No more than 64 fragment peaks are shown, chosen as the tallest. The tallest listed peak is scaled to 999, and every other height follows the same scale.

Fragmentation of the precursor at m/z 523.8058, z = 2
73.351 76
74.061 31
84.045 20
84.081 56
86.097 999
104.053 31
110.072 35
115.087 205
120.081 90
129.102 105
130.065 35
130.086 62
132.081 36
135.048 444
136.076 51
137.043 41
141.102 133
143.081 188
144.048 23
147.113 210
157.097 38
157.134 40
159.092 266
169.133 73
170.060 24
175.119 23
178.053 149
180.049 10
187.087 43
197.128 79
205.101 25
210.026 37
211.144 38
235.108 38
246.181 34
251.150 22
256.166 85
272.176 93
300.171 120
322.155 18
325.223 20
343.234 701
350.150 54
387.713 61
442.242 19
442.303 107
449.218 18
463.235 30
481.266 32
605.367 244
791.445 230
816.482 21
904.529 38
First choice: AALWYVPVK - 0.99
Modified residues: none; Formula: C53H79N11O11; Precursor error: +0.9 ppm; Intensity explained: 73%; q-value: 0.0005; Taxon: Nematostella vectensis
Assigned peaks:
imm. L/I: 86.10
y3: 343.23
imm. W: 159.09
y5: 605.37
y6: 791.45
y1: 147.11
a2: 115.09
b2: 143.08
int LW: 300.17
y4: 442.30
y1-18: 129.10
int LW-28: 272.18
b3: 256.17
int VP: 197.13
int VP-28: 169.13
y1-17: 130.09
y6-17^2: 387.71
imm. K-17: 84.08
int WY: 350.15
imm. Y: 136.08
y7: 904.53
y2: 246.18
int LWY: 463.24
y3-18: 325.22
b4: 442.24
int WY-28: 322.16
int WYV: 449.22

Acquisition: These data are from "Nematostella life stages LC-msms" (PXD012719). Sample from Nematostella vectensis. The protein sample was treated with trypsin for digestion. Acquisition was done on Q Exactive. Where isotope peaks gave a fragment's charge, it was converted to its singly charged m/z.